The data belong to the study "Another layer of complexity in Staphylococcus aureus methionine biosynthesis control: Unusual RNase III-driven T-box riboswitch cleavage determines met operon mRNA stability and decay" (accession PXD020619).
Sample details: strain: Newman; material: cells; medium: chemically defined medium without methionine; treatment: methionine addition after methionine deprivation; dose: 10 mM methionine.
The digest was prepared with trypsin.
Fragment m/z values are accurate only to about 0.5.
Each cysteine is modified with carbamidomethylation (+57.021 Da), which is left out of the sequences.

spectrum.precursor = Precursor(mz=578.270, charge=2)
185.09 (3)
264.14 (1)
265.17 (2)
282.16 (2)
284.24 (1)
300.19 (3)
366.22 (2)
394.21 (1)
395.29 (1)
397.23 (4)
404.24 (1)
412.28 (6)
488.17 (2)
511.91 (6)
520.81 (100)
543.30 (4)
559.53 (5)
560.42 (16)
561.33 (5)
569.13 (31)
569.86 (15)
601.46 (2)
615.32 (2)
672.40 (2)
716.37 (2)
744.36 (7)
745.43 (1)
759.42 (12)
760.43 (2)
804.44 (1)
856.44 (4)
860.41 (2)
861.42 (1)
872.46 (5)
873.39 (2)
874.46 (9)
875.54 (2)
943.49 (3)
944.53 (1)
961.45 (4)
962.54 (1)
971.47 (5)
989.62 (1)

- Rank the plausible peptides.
    DR(+10.01)DSMEQVR(+10.01): 99%

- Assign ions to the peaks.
  185.09	y1
265.17	b2-NH3
284.24	y2
397.23	b3
412.28	y3
511.91	y8-H2O^2+
520.81	y8^2+
569.13	precursor-H2O^2+
615.32	b5
672.40	y5
744.36	b6
745.43	b6 M+1
759.42	y6
760.43	y6 M+1
856.44	y7-H2O
872.46	b7
873.39	b7 M+1
874.46	y7
875.54	y7 M+1
943.49	a8
971.47	b8

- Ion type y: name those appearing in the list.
  y1, y2, y3, y5, y6, y7 and y8.